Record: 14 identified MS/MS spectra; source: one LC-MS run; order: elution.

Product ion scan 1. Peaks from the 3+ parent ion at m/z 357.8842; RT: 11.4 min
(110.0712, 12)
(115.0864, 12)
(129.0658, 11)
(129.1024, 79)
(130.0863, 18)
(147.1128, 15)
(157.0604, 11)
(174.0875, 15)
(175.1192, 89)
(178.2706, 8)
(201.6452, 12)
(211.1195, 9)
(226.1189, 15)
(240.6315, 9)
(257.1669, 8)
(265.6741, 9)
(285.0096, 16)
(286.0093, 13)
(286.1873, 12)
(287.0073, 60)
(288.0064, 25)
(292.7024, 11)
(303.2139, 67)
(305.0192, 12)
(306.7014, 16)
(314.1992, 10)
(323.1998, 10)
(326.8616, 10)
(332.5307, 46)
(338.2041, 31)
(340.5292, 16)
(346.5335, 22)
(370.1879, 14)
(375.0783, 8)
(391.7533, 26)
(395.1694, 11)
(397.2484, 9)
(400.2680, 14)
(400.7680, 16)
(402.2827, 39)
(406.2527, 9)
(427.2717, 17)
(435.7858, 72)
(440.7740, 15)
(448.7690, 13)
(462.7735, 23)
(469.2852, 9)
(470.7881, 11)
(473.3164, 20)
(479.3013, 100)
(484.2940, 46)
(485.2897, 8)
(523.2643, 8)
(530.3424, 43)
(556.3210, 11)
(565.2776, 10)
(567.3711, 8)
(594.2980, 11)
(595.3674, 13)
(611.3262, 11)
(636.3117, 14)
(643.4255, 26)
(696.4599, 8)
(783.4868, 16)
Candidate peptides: {"NSARIGAVKR": 0.99}
Assignments: 129.0658 int. GA, 174.0875 a2, 175.1192 y1, 201.6452 y3^2+, 265.6741 y5^2+, 286.1873 y2-NH3, 303.2139 y2, 391.7533 y7-NH3^2+, 400.2680 y7^2+, 402.2827 y3, 427.2717 y8-NH3^2+, 435.7858 y8^2+, 470.7881 y9-NH3^2+, 473.3164 y4, 479.3013 y9^2+, 530.3424 y5, 643.4255 y6

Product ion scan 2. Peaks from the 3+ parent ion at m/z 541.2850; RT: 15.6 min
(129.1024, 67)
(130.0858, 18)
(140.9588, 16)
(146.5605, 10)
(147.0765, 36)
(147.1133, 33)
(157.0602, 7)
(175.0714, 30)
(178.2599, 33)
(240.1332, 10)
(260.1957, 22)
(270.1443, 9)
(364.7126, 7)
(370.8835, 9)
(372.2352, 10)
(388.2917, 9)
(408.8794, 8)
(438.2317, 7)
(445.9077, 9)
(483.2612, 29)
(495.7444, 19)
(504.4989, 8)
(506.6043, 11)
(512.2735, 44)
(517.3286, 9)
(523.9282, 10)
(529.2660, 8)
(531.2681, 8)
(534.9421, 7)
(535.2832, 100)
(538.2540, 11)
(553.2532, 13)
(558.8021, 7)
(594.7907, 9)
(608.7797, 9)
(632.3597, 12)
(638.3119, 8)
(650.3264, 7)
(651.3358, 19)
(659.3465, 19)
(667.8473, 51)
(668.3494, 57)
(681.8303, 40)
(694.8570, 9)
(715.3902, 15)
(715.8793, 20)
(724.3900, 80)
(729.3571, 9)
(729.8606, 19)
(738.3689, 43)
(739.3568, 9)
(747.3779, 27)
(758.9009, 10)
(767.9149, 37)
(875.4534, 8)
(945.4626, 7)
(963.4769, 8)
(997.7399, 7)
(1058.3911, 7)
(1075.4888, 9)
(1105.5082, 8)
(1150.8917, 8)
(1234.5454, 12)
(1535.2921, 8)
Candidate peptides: {"SSISRKSEDDEKLK": 0.99}
Assignments: 129.1024 y1-H2O, 130.0858 y1-NH3, 147.0765 a2, 147.1133 y1, 157.0602 b2-H2O, 175.0714 b2, 260.1957 y2, 270.1443 b3-H2O, 372.2352 int. SRK, 388.2917 y3, 438.2317 b8^2+, 483.2612 y12^3+, 495.7444 b9^2+, 512.2735 y13^3+, 517.3286 y4, 535.2832 precursor-H2O^3+, 553.2532 b10^2+, 608.7797 b11-H2O^2+, 632.3597 y5, 667.8473 y11^2+, 668.3494 y11^2+ M+1, 681.8303 b12^2+, 715.3902 y12-H2O^2+, 715.8793 y12-NH3^2+, 724.3900 y12^2+, 729.3571 b13-H2O^2+, 729.8606 b13-NH3^2+, 738.3689 b13^2+, 747.3779 y6, 758.9009 y13-H2O^2+, 767.9149 y13^2+, 875.4534 b8, 945.4626 y8-H2O, 963.4769 y8, 1105.5082 b10, 1234.5454 b11

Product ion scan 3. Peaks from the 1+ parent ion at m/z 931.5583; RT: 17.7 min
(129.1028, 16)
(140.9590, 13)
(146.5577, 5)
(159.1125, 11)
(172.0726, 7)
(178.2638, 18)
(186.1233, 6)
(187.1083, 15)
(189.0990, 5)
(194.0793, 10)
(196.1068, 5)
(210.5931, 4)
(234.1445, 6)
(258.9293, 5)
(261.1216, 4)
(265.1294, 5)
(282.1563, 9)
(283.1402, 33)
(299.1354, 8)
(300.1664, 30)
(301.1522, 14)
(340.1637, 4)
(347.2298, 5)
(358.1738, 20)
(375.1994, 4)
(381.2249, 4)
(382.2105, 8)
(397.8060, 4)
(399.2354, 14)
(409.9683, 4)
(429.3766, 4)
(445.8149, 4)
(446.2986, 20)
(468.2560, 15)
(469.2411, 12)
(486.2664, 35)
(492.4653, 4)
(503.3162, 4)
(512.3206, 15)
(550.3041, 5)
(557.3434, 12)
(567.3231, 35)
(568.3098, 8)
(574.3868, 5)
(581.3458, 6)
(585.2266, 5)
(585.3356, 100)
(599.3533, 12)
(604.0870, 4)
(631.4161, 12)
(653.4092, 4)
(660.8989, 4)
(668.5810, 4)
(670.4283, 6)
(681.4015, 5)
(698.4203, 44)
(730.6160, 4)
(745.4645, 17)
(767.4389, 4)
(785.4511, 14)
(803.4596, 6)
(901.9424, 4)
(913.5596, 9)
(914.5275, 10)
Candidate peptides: {"SVNGKVLSK": 0.99}
Assignments: 129.1028 y1-H2O, 159.1125 a2, 172.0726 int. NG, 186.1233 int. GK, 187.1083 b2, 234.1445 y2, 300.1664 int. NGK, 301.1522 b3, 340.1637 b4-H2O, 347.2298 y3, 358.1738 b4, 399.2354 int. VNGK, 446.2986 y4, 468.2560 b5-H2O, 469.2411 b5-NH3, 486.2664 b5, 557.3434 a6, 567.3231 b6-H2O, 568.3098 b6-NH3, 574.3868 y5, 585.3356 b6, 631.4161 y6, 670.4283 a7, 681.4015 b7-NH3, 698.4203 b7, 745.4645 y7, 767.4389 b8-H2O, 785.4511 b8, 913.5596 precursor-H2O, 914.5275 precursor-NH3

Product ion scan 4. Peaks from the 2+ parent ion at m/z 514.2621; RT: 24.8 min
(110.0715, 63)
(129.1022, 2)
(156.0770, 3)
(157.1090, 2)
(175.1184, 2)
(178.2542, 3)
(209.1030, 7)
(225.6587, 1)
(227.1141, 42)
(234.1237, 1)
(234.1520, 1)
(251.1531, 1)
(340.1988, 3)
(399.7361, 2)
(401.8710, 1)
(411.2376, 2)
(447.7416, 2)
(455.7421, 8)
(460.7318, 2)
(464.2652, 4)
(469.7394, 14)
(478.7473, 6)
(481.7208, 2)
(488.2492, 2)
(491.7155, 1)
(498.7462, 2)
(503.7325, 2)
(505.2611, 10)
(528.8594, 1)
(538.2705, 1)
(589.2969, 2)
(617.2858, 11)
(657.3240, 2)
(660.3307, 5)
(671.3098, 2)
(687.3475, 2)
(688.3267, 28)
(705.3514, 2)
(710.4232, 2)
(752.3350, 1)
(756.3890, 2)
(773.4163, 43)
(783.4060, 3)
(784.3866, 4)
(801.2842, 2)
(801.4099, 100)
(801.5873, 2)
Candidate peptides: {"RTTEEALHA": 0.99}
Assignments: 110.0715 immonium H, 209.1030 y2-H2O, 227.1141 y2, 251.1531 int. LH, 340.1988 y3, 411.2376 y4, 460.7318 b8-H2O^2+, 469.7394 b8^2+, 488.2492 b4, 505.2611 precursor-H2O^2+, 589.2969 a5, 617.2858 b5, 660.3307 a6, 688.3267 b6, 773.4163 a7, 783.4060 b7-H2O, 784.3866 b7-NH3, 801.4099 b7

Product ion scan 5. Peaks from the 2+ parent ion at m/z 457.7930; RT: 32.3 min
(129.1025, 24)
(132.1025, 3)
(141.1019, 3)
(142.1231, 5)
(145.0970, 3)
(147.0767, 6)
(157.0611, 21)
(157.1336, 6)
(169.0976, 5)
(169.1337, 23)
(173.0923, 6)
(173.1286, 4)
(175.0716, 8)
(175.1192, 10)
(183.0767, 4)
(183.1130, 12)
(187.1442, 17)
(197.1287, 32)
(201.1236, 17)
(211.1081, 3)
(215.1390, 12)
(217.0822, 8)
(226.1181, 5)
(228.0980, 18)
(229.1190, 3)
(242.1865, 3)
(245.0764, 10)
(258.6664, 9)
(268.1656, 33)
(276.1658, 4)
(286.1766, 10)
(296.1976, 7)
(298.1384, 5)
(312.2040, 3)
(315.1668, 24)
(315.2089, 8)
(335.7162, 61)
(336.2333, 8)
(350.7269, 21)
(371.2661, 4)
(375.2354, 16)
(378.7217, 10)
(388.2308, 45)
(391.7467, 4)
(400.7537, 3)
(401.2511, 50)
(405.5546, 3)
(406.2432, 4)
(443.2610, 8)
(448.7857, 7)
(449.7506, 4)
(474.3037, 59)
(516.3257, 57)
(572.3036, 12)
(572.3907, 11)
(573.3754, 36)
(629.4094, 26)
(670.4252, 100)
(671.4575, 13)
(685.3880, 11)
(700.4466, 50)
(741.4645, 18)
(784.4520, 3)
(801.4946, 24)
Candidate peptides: {"ITAIKGVGR": 0.99}
Assignments: 175.1192 y1, 187.1442 a2, 197.1287 b2-H2O, 215.1390 b2, 258.6664 y5^2+, 268.1656 b3-H2O, 286.1766 b3, 315.2089 y6^2+, 350.7269 y7^2+, 388.2308 y4, 401.2511 y8^2+, 448.7857 precursor-H2O^2+, 516.3257 y5, 629.4094 y6, 700.4466 y7, 801.4946 y8
Likely co-fragmented peptide: SSAPVVVTR (2+, m/z 458.27): 175.0716 b2, 276.1658 y2, 375.2354 y3, 474.3037 y4, 573.3754 y5, 670.4252 y6, 741.4645 y7

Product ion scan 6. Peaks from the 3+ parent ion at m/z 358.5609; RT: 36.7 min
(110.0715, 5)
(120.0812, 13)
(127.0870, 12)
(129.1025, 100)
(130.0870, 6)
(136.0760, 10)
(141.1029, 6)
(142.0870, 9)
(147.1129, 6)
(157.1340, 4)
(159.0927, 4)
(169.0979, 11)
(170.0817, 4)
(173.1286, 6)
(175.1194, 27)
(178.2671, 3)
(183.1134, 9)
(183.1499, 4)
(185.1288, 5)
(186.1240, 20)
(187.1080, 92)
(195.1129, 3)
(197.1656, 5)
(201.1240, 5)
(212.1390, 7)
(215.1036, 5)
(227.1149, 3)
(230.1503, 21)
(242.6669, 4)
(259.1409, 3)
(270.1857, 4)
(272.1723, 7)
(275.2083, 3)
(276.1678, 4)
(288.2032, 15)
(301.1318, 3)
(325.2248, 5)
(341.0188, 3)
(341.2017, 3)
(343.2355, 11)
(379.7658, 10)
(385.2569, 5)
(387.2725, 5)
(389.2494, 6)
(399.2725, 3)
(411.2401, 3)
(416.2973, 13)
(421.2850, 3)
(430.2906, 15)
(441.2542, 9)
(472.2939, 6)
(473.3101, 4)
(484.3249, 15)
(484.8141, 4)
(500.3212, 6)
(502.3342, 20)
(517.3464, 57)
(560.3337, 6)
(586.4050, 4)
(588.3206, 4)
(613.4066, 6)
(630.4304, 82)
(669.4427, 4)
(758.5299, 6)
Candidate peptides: {"DVTKITKLR": 0.99}
Assignments: 173.1286 int. VT-CO, 175.1194 y1, 183.1134 int. VT-H2O, 187.1080 a2, 201.1240 int. VT, 212.1390 int. TK-H2O, 215.1036 b2, 230.1503 int. TK, 288.2032 y2, 325.2248 int. TKI-H2O, 343.2355 int. TKI, 379.7658 y6^2+, 399.2725 y3-NH3, 416.2973 y3, 421.2850 y7-H2O^2+, 430.2906 y7^2+, 500.3212 y4-NH3, 517.3464 y4, 613.4066 y5-NH3, 630.4304 y5, 758.5299 y6

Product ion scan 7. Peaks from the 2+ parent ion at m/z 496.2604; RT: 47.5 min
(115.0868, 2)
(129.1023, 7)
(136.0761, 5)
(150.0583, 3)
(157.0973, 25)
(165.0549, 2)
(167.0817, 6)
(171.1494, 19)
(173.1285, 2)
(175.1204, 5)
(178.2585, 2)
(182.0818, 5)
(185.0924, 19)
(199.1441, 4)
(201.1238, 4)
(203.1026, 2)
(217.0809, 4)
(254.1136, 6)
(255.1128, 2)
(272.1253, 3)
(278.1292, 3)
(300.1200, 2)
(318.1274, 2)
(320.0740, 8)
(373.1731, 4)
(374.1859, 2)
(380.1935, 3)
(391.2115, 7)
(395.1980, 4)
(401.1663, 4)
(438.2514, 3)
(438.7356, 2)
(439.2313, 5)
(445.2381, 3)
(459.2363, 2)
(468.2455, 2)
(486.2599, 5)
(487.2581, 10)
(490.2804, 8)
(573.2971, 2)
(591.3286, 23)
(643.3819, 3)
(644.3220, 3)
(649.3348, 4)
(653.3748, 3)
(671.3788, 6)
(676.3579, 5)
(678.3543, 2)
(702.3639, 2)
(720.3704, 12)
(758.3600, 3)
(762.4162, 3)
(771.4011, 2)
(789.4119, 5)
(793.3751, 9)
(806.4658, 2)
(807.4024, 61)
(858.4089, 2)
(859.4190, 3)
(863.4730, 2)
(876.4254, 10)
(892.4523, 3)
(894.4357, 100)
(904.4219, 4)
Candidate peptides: {"VVDEKISAM": 0.90}
Assignments: 150.0583 y1, 171.1494 a2, 199.1441 b2, 487.2581 precursor-H2O^2+, 678.3543 y6, 793.3751 y7, 892.4523 y8

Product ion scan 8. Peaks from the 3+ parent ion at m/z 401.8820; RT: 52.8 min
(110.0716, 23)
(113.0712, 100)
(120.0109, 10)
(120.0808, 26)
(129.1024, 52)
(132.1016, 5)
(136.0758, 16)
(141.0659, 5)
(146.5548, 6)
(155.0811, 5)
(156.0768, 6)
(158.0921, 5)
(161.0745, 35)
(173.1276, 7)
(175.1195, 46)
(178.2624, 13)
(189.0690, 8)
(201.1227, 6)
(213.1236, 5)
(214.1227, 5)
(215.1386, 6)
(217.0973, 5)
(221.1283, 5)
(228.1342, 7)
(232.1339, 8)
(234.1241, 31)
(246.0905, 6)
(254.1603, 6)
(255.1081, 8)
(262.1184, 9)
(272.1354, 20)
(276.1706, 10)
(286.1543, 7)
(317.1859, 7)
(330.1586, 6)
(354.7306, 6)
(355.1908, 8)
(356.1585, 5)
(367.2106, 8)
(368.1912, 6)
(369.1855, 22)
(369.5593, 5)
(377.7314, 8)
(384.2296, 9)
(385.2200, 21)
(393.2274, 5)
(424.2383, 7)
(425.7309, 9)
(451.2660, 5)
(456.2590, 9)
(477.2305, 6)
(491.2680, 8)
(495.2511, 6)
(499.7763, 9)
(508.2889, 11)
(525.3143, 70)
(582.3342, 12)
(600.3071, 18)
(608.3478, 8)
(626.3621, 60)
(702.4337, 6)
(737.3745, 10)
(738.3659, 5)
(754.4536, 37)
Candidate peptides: {"GMNFKTPRGPV": 0.99}
Assignments: 120.0808 immonium F, 161.0745 a2, 189.0690 b2, 215.1386 y2, 377.7314 y7^2+, 451.2660 y8^2+, 495.2511 b9^2+, 499.7763 y9-NH3^2+, 508.2889 y9^2+, 525.3143 y5, 608.3478 y6-H2O, 626.3621 y6, 754.4536 y7

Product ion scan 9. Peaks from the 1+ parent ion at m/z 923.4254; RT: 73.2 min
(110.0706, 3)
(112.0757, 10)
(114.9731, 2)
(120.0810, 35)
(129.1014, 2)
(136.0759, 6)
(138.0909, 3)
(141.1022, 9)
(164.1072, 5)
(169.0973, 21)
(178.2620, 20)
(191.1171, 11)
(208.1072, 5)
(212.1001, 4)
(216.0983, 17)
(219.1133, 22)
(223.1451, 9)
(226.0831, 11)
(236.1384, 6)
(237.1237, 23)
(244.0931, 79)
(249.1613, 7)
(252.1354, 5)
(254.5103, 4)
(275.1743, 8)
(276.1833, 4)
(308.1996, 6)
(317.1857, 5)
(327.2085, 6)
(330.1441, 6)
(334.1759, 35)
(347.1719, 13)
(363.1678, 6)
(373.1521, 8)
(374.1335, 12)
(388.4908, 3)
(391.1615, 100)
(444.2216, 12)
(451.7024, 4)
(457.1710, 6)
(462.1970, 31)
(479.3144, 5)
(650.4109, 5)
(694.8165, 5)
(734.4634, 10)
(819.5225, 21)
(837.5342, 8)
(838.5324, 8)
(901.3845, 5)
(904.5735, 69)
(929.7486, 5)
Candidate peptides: {"NEFAQPAF": 0.98}
Assignments: 120.0810 immonium F, 141.1022 int. PA-CO, 169.0973 int. PA, 216.0983 a2, 219.1133 y2-H2O, 237.1237 y2, 244.0931 b2, 334.1759 y3, 347.1719 int. FAQ, 363.1678 a3, 391.1615 b3, 444.2216 y4-H2O, 462.1970 b4

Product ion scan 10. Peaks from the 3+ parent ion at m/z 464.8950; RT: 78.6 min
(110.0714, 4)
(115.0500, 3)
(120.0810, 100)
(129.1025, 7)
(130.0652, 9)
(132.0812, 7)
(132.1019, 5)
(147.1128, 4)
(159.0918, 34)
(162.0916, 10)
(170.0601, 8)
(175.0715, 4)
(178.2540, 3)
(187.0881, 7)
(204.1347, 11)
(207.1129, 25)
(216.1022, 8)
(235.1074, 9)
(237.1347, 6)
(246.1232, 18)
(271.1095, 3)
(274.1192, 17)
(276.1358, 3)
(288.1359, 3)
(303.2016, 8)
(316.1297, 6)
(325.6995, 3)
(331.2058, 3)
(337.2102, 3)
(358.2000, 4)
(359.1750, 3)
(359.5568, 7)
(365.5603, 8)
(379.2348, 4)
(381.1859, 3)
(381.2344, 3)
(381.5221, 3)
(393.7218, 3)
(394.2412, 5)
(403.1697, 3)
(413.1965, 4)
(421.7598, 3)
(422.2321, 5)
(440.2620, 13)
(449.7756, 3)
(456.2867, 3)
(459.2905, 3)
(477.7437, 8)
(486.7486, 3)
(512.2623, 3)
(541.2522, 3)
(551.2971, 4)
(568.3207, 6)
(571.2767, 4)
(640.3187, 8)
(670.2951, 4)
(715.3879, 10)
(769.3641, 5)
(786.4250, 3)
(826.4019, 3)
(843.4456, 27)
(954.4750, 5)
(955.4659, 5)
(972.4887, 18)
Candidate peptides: {"FSWEGAFQHVGK": 0.99}
Assignments: 110.0714 immonium H, 120.0810 immonium F, 129.1025 y1-H2O, 147.1128 y1, 159.0918 immonium W, 204.1347 y2, 207.1129 a2, 235.1074 b2, 237.1347 int. HV, 246.1232 int. SW-CO, 274.1192 int. SW, 276.1358 int. FQ, 288.1359 int. WE-CO, 303.2016 y3, 316.1297 int. WE, 358.2000 y6^2+, 413.1965 int. FQH, 440.2620 y4, 477.7437 y9-H2O^2+, 486.7486 y9^2+, 512.2623 int. FQHV, 551.2971 y5-NH3, 568.3207 y5, 571.2767 y10-NH3^2+, 715.3879 y6, 786.4250 y7, 843.4456 y8, 954.4750 y9-H2O, 955.4659 y9-NH3, 972.4887 y9

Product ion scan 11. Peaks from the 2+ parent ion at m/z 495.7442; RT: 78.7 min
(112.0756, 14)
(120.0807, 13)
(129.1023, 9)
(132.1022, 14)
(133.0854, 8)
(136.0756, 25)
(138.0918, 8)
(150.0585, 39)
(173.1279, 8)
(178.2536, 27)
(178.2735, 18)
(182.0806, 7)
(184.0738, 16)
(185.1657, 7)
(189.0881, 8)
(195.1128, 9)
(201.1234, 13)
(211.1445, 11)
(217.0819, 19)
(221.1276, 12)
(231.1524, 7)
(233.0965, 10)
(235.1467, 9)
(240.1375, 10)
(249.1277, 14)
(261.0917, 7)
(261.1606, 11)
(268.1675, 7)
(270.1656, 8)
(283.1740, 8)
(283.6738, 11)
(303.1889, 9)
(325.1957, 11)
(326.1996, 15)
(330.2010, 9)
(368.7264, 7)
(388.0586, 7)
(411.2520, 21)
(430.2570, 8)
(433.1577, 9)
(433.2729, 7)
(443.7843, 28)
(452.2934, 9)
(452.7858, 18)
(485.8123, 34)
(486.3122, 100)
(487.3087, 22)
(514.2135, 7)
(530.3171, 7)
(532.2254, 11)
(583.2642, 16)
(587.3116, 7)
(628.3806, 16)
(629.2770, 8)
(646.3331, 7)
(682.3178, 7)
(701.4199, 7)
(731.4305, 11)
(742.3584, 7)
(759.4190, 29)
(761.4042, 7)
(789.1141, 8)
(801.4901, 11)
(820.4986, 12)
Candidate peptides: {"SETDVPLVM": 0.90}
Assignments: 150.0585 y1, 189.0881 a2, 217.0819 b2, 249.1277 y2, 433.1577 b4, 514.2135 b5-H2O, 532.2254 b5, 629.2770 b6, 742.3584 b7

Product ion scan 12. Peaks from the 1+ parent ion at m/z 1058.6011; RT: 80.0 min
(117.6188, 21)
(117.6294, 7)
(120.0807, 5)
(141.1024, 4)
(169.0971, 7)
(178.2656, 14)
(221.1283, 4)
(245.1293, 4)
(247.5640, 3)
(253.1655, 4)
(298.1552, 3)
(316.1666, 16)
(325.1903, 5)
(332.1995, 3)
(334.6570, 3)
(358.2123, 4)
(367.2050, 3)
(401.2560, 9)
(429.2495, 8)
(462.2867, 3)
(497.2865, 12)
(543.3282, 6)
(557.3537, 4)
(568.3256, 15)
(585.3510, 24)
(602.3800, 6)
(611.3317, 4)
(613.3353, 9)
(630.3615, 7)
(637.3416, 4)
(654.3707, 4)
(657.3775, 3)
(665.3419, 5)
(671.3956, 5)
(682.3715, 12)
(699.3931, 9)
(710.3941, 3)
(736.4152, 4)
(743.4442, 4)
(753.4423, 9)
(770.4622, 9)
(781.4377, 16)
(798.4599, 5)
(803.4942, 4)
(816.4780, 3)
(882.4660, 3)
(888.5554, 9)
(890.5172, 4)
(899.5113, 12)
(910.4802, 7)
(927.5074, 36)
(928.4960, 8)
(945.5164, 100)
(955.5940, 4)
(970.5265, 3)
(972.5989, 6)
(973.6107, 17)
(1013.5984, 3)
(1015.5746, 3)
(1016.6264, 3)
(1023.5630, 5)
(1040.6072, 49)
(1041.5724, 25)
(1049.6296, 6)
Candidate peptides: {"APFLRNVEL": 0.99}
Assignments: 120.0807 immonium F, 141.1024 a2, 169.0971 b2, 245.1293 int. PF, 316.1666 b3, 358.2123 int. PFL, 401.2560 a4, 429.2495 b4, 557.3537 a5, 568.3256 b5-NH3, 585.3510 b5, 613.3353 y5-NH3, 630.3615 y5, 671.3956 a6, 682.3715 b6-NH3, 699.3931 b6, 743.4442 y6, 781.4377 b7-NH3, 798.4599 b7, 890.5172 y7, 899.5113 a8, 910.4802 b8-NH3, 927.5074 b8, 970.5265 y8-NH3, 1041.5724 precursor-NH3

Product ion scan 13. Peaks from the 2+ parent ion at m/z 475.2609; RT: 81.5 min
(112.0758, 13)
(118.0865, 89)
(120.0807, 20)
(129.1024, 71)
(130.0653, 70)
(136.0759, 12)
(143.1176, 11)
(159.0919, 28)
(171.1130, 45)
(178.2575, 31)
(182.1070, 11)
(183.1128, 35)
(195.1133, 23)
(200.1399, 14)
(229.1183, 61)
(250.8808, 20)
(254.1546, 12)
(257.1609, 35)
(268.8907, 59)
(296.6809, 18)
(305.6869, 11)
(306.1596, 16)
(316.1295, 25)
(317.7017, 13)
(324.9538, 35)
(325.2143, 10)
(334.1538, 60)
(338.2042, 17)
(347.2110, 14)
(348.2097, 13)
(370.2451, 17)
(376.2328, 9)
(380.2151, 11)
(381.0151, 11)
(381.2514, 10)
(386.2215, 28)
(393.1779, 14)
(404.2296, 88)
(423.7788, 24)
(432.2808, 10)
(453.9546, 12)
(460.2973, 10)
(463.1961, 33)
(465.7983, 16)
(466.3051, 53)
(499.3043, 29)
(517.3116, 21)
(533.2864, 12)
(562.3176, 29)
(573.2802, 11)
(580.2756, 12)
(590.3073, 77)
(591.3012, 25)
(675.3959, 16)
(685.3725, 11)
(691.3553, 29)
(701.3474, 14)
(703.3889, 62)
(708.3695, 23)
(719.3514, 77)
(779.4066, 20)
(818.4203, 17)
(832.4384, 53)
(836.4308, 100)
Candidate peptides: {"IGAKFWEV": 0.99}
Assignments: 118.0865 y1, 120.0807 immonium F, 143.1176 a2, 159.0919 immonium W, 171.1130 b2, 229.1183 y2-H2O, 257.1609 int. GAK, 370.2451 b4, 404.2296 int. GAKF, 463.1961 int. FWE, 499.3043 b5-H2O, 517.3116 b5, 533.2864 int. AKFW, 580.2756 y4, 675.3959 a6, 685.3725 b6-H2O, 691.3553 y5-NH3, 703.3889 b6, 708.3695 y5, 779.4066 y6, 818.4203 y7-H2O, 832.4384 b7, 836.4308 y7

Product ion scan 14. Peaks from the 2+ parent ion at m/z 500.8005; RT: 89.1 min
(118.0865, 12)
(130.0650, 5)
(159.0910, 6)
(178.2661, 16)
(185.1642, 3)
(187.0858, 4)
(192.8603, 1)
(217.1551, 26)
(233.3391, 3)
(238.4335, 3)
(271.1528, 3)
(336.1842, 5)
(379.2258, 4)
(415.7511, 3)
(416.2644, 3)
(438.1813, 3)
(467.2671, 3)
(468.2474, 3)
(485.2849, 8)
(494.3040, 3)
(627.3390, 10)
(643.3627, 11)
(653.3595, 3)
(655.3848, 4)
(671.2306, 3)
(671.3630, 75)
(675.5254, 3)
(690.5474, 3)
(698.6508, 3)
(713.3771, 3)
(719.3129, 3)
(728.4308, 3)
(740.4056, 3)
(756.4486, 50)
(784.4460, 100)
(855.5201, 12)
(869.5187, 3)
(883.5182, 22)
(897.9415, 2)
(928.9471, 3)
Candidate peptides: {"NRLTWIVV": 0.99}
Assignments: 118.0865 y1, 159.0910 immonium W, 217.1551 y2, 271.1528 b2, 336.1842 b5^2+, 467.2671 b4-H2O, 485.2849 b4, 653.3595 b5-H2O, 671.3630 b5, 756.4486 a6, 784.4460 b6, 855.5201 a7, 869.5187 y7-NH3, 883.5182 b7

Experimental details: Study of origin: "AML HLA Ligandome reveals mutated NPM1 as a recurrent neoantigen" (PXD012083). The sample was prepared from Homo sapiens. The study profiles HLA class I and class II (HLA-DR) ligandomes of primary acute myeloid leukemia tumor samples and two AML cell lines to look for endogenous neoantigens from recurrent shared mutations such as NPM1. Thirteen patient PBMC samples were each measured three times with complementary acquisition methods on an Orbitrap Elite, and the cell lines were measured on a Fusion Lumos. Cell lysis, HLA class I capture with W6/32 or HLA-DR capture with L243 on Protein A Sepharose, acetic acid elution, MWCO filtration, C18 StageTip desalting; nanoLC-MS/MS on in-house C18 columns, Orbitrap Elite (patients) or Fusion Lumos (cell lines). Experimental condition: clinical group: acute myeloid leukemia; extract: HLA-bound peptides (immunoprecipitation). No protease was used to prepare these peptides. The data were collected using HCD fragmentation.